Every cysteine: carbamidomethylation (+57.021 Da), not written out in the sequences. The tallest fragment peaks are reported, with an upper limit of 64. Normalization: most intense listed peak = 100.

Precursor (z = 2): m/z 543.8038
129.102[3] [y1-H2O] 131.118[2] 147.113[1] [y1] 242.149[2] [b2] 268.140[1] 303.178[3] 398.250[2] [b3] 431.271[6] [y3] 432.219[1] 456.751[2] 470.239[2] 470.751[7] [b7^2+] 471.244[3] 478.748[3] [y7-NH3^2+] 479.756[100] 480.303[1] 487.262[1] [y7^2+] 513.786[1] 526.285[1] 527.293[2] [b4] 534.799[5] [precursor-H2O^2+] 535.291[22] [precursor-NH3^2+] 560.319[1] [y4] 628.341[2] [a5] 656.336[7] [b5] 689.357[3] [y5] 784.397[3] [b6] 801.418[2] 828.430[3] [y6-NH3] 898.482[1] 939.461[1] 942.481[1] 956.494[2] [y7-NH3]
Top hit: IQREEQRK
Estimated confidence: 99%
Mods: none
Chemical formula: C44H79N17O15
Calculated monoisotopic mass: 1085.5942 Da
Share of listed intensity explained: 38%
Bond coverage: 7 of 7
Source protein: Chromatin-remodeling complex ATPase chain Iswi isoform X1 (LOC113508326, A0A7E5X3T9)
Organism: Trichoplusia ni
Neutral mass: 1085.593 Da
Order taken from the database: none

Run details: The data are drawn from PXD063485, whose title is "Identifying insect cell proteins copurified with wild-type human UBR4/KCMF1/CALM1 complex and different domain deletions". Source organism: Trichoplusia ni. The sample: strain: High Five cells; material: purified recombinant human UBR4/KCMF1/CALM1 complex with copurified insect proteins; extract: HisTrap affinity and size-exclusion purification. Protease used: trypsin. Fragmentation by HCD; spectra measured on Orbitrap Exploris 480.